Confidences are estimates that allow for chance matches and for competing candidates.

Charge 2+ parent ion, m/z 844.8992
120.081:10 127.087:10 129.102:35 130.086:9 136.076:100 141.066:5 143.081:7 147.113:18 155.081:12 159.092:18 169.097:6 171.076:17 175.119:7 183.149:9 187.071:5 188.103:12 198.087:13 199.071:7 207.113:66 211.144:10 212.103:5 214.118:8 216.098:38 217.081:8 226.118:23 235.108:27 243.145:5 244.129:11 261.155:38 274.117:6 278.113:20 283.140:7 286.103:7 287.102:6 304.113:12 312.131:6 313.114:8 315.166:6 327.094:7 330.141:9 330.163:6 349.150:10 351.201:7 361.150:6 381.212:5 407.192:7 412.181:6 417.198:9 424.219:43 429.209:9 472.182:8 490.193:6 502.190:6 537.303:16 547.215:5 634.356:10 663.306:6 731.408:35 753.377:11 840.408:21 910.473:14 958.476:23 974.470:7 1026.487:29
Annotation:
* 147.113 = y1
* 261.155 = y2
* 424.219 = y3
* 537.303 = y4
* 753.377 = y6
* 840.408 = y7
* 1026.487 = y8
* 235.108 = b2
* 349.150 = b3
* 663.306 = b6
* 129.102 = y1-H2O
* 130.086 = y1-NH3
* 243.145 = y2-H2O
* 244.129 = y2-NH3
* 407.192 = y3-NH3
* 547.215 = b5-NH3
* 207.113 = a2
* 188.103 = int NT-CO
* 198.087 = int NT-H2O
* 199.071 = int SE-H2O
* 214.118 = int NV
* 216.098 = int NT
* 217.081 = int SE
* 274.117 = int WS
* 278.113 = int YN
* 286.103 = int SSE-H2O
* 304.113 = int SSE
* 312.131 = int NTN-H2O
* 315.166 = int TNV
* 330.141 = int NTN
* 330.163 = int SEI
* 361.150 = int WSS
* 417.198 = int SSEI
* 429.209 = int NTNV
* 490.193 = int WSSE
* 136.076 = immonium Y
* 159.092 = immonium W
Possible identities: {"AYNTNVWSSEIYNK": "99%"}
Modified residues: none
Molecular formula: C76H109N19O25
Calculated mass: 1687.7842 Da
Mass error: -0.2 ppm
Cleavages seen: 9 of 13
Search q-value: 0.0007
Precursor neutral mass: 1687.784 Da
Order not shown by the fragments: A1-Y2, T4-V6, S9-E10

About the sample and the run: For digestion, trypsin was used. The instrument was Q Exactive.